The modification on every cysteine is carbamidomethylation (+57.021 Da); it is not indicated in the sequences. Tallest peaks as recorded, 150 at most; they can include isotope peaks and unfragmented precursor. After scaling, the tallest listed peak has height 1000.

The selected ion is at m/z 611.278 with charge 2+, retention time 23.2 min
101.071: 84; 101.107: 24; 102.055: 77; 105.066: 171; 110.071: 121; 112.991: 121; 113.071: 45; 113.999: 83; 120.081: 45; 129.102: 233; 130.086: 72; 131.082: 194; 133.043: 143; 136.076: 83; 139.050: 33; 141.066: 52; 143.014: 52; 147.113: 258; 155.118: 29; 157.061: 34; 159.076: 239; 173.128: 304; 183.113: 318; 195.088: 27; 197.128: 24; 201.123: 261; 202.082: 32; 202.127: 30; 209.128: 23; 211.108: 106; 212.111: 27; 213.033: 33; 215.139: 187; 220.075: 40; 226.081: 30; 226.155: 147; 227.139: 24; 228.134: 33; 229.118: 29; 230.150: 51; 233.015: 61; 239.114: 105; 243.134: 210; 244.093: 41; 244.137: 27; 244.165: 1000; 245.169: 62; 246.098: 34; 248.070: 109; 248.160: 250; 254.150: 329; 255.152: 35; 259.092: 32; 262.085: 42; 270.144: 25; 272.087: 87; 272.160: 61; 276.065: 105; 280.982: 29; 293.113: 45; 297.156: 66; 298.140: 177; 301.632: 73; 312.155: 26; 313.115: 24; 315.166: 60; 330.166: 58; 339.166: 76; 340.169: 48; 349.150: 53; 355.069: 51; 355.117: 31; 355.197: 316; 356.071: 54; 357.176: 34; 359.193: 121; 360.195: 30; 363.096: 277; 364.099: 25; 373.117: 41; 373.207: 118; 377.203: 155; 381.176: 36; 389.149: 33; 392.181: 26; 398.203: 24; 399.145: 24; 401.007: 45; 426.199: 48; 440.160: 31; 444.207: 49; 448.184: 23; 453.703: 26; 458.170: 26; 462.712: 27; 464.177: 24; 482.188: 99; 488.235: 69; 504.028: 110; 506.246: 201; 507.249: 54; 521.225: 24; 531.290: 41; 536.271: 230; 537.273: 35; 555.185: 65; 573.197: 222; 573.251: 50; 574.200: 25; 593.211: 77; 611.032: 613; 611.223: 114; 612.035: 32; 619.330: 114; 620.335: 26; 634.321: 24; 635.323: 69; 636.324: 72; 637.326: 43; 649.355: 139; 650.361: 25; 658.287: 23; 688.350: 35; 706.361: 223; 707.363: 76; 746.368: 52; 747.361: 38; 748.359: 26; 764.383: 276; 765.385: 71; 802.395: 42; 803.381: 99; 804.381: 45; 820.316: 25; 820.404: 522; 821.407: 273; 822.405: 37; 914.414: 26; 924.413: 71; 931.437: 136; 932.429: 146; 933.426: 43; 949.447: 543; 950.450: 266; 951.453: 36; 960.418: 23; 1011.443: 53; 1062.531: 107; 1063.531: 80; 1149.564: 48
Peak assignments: 147.113 [y1] | 244.165 [y2] | 373.207 [y3] | 536.271 [y4] | 649.355 [y5] | 764.383 [y6] | 924.413 [y7] | 462.712 [y7 2+] | 1011.443 [y8] | 211.108 [b2] | 298.140 [b3] | 458.170 [b4] | 573.197 [b5] | 129.102 [y1-H2O] | 130.086 [y1-NH3] | 226.155 [y2-H2O] | 227.139 [y2-NH3] | 355.197 [y3-H2O] | 746.368 [y6-H2O] | 747.361 [y6-NH3] | 453.703 [y7-H2O 2+] | 440.160 [b4-H2O] | 555.185 [b5-H2O] | 183.113 [a2] | 270.144 [a3] | 363.096 [internal-SCD] | 389.149 [internal-CDI] | 392.181 [internal-DIY] | 521.225 [internal-DIYE] | 101.071 [Imm-Q] | 101.107 [Imm-K] | 102.055 [Imm-E] | 133.043 [Imm-C(cam)] | 136.076 [Imm-Y] | 212.111 [b2 isotope] | 245.169 [y2 isotope] | 364.099 [internal-SCD isotope] | 537.273 [y4 isotope] | 574.200 [b5 isotope] | 650.361 [y5 isotope] | 748.359 [y6-NH3 isotope] | 765.385 [y6 isotope]
Candidate: [Gln->pyro-Glu]-QVSCDIYEPK
Conf.: 99%
Modified residues: cyclisation to pyroglutamate on the N-terminus; Bonds covered: 8 of 9; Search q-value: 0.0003; Order not shown by the fragments: Q1-V2

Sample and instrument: The origin of the sample is Xenopus laevis. The sample: material: calvaria bone (frontoparietal); time: stage NF60 (metamorphic tadpole). For digestion, trypsin was used. For these measurements the instrument was Q Exactive HF-X and fragmentation was done by HCD.